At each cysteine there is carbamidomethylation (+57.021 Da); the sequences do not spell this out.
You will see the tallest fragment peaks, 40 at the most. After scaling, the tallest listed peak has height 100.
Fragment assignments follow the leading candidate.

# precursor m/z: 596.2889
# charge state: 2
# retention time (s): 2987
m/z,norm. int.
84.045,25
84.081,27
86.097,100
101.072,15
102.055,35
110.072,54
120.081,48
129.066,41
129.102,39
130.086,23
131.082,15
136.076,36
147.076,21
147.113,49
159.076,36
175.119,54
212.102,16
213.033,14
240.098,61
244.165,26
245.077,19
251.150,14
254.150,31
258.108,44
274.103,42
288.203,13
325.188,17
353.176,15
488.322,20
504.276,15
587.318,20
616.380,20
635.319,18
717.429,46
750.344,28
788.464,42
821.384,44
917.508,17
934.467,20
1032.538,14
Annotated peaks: 147.113 [y1], 504.276 [y5], 635.319 [y6], 750.344 [y7], 821.384 [y8], 934.467 [y9], 258.108 [b2], 129.102 [y1-H2O], 130.086 [y1-NH3], 240.098 [b2-H2O], 102.055 [a1], 84.045 [immonium E-H2O], 84.081 [immonium K-NH3], 86.097 [immonium L/I], 101.072 [immonium Q]
Possible sequences:
#1 EQIADMANTAK: high, 99%
PTMs: none; Molecular formula: C48H82N14O19S; Bonds covered: 6 of 10; Protein match: Delta(3),Delta(2)-enoyl-CoA isomerase (ech-4, Q09603); Location: 202-212; Taxon: Caenorhabditis elegans

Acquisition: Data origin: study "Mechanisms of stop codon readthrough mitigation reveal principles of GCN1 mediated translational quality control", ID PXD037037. Species listed for the study: Caenorhabditis elegans and Homo sapiens. The proteins underwent trypsin digestion. These are HCD spectra acquired on Q Exactive HF.